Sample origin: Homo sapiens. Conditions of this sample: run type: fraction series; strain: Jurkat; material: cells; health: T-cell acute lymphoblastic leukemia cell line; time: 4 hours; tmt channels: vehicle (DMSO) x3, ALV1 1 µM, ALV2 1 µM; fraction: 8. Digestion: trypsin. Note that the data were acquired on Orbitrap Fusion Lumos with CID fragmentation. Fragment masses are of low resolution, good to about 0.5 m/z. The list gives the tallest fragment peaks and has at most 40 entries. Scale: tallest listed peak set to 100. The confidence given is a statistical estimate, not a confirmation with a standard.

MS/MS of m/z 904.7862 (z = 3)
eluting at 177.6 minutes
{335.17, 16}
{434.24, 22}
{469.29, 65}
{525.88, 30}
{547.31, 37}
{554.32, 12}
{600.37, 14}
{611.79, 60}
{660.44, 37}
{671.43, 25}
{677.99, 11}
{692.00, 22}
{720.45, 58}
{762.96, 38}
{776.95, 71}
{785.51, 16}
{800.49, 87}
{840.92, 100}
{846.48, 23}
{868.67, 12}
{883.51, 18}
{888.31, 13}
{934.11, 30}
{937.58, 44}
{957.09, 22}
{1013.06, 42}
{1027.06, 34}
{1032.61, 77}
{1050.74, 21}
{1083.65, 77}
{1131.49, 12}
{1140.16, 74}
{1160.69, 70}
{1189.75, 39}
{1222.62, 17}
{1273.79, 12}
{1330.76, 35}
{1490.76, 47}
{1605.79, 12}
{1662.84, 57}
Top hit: [TMT6plex]-EQLAEHLGDC[Carbamidomethyl]GLQEGWLLVC[Carbamidomethyl]R
Est. probability: 99%
Mods: a TMT 6/10/11-plex tag on the N-terminus, carbamidomethylation on C10 and carbamidomethylation on C20
Chemical formula: C114[13C]4H187N32[15N]O36S2
Explained intensity: 92%
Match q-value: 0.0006
Source protein: E3 ubiquitin-protein ligase HECTD3 (HECTD3, Q5T447)
Organism: Homo sapiens
Residues the ladder does not order: Q2-L3, E14-G15, C20-R21
Peak annotations: {"y2": 335.17, "y3": 434.24, "y4": 547.31, "y5": 660.44, "y6": 846.48, "y8": 1032.61, "y9": 1160.69, "y10": 1273.79, "y11": 1330.76, "y12": 1490.76, "y13": 1605.79, "y14": 1662.84, "y15(2+)": 888.31, "y16(2+)": 957.09, "y20(3+)": 785.51, "b3": 600.37, "b4": 671.43, "b5": 800.49, "b6": 937.58, "b7": 1050.74, "b7(2+)": 525.88, "b8(2+)": 554.32, "b9": 1222.62, "b9(2+)": 611.79, "b10(2+)": 692.00, "b11(2+)": 720.45, "b12(2+)": 776.95, "b13(2+)": 840.92, "b15(2+)": 934.11, "b16(2+)": 1027.06, "b17(2+)": 1083.65, "b18(2+)": 1140.16, "b19(2+)": 1189.75, "b6(2+) or b2-H2O": 469.29, "b18-H2O(2+) or b18-NH3(2+)": 1131.49}